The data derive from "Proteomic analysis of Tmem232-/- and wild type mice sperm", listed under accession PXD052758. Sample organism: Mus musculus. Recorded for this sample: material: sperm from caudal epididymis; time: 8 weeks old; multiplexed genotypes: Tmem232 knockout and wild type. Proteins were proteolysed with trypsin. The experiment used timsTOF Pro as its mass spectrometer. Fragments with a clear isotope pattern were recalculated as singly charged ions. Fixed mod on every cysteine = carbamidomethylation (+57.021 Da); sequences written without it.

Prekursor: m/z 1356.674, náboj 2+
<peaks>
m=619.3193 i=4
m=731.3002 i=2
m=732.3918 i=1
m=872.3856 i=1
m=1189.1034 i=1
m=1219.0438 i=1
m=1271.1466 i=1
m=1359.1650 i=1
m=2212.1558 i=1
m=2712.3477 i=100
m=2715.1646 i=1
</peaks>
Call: AADEDELKEIAFDSSLVFIPAEFR, toss-up
Precursor neutral mass: 2711.333 Da
Peak identities: 619.3193 -> y5, 732.3918 -> y6, 872.3856 -> b8, 2712.3477 -> parent